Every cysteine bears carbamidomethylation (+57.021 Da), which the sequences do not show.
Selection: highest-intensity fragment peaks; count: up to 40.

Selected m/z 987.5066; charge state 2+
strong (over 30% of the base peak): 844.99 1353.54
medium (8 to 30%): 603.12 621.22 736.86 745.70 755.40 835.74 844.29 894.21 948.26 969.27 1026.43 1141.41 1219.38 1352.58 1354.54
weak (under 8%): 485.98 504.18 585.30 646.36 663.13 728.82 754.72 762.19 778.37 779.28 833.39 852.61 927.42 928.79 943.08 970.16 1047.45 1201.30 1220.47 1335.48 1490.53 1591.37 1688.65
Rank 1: VSVPTHPDDVGDASLTMVK[Label:13C(6)]
Match probability: 99%
Modifications: a heavy SILAC label on K19
Chemical formula: C78[13C]6H138N22O30S
Theoretical neutral mass: 1972.9871 Da
Explained intensity: 75%
Backbone bonds with an ion: 7 of 18
Taxon: Mus musculus
Precursor neutral mass: 1972.999 Da
Matched peaks: 603.12: b6-H2O, 621.22: b6, 736.86: y14-H2O(2+) or b15-H2O(2+), 745.70: y14(2+) or b15(2+), 755.40: y7, 833.39: b8, 835.74: y16-H2O(2+), 844.99: y16(2+), 894.21: y17(2+), 927.42: y9, 928.79: y18-H2O(2+), 948.26: b9, 1026.43: y10, 1047.45: b10, 1141.41: y11, 1201.30: b12-H2O, 1219.38: b12, 1220.47: b12 isotope, 1335.48: y13-H2O, 1353.54: y13, 1354.54: y13 isotope, 1688.65: y16

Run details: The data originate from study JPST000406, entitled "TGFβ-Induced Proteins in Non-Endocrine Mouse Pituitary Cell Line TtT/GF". The sample comes from Mus musculus. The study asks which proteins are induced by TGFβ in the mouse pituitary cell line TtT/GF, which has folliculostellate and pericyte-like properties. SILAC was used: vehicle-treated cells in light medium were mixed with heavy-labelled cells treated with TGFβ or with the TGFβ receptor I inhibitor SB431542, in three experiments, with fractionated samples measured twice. The sample: strain: TtT/GF; material: cultured cells; silac mix: vehicle (light) and SB431542 TGFβ receptor I inhibitor (heavy); fraction: fraction 3. Peptides were produced with trypsin as the protease. Data acquired on LTQ Orbitrap. Fragment tolerance: 0.5 m/z.